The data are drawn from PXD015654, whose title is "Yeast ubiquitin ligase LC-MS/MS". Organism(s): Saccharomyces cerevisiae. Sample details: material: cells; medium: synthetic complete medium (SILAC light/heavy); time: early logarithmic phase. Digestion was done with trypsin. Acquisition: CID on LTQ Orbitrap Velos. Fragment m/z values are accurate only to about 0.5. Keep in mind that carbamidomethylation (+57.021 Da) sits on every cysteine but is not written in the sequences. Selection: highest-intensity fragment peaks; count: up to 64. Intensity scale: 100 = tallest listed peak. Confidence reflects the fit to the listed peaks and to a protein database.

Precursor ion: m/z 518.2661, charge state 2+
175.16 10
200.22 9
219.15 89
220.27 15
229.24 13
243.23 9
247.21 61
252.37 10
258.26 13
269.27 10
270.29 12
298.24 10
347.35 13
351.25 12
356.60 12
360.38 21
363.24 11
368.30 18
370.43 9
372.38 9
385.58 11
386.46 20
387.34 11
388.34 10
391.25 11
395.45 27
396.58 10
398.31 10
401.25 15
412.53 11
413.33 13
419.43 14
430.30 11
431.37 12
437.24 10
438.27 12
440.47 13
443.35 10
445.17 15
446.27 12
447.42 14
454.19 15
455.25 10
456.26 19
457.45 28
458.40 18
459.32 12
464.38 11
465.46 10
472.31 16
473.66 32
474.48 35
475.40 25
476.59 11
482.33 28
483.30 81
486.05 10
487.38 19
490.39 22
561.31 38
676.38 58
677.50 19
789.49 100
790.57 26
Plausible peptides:
#1 FVIDSNQGR - confident
Modifications: none
Precursor error: +3.0 ppm
Intensity explained: 39%
Bond coverage: 5 of 8
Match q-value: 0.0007
Protein match: ADP-ribosylation factor GTPase-activating protein effector protein 1 (AGE1, Q04412)
Measured neutral mass: 1034.518 Da
Residues whose order the peaks leave open: F1-V2, N6-G8
Interpreted peaks:
175.16 y1+
219.15 a2+
229.24 b2-H2O+
247.21 b2+
360.38 y3+ or b3+
395.45 y7++
474.48 y4+
561.31 y5+
676.38 y6+
677.50 y6+ isotope
789.49 y7+
790.57 y7+ isotope